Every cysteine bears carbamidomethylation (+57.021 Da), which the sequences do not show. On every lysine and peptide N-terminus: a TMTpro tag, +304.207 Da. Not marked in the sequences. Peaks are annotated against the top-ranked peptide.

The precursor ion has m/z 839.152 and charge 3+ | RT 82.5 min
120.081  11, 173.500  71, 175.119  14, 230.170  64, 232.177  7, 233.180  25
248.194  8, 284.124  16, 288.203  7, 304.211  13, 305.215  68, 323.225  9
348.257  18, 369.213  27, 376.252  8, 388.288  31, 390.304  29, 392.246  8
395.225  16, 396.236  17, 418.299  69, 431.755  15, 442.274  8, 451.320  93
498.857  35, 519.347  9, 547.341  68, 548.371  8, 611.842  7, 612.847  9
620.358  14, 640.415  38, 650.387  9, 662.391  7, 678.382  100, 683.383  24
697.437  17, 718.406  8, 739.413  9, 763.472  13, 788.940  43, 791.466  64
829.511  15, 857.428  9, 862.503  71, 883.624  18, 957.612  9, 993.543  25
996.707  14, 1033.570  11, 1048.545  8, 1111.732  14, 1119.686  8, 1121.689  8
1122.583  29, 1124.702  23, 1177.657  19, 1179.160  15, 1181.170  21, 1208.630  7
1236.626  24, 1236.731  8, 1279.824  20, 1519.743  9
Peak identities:
451.320	y1
883.624	y2
996.707	y3
498.857	y3^2
1111.732	y4
1279.824	y6
640.415	y6^2
697.437	y7^2
418.299	b1
547.341	b2
678.382	b3
791.466	b4
862.503	b5
993.543	b6
1122.583	b7
1236.626	b8
1519.743	b11
390.304	a1
519.347	a2
650.387	a3
763.472	a4
1208.630	a8
284.124	PAD internal
829.511	PADLK internal
305.215	cleaved tag
First choice: LEMIAMENPADLKK - 99%
Chemical formula: C93[13C]21H194N20[15N]6O31S2 | Share of listed intensity explained: 58% | Organism: Rattus norvegicus | Observed mass: 2514.434 Da | Residues the ladder does not order: P9-A10

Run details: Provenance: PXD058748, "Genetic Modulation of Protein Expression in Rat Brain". Sampled organism(s): Rattus norvegicus. Sample details: material: whole brain. Protease for the digest: trypsin. The measurements used Orbitrap Fusion as the mass spectrometer and HCD for fragmentation.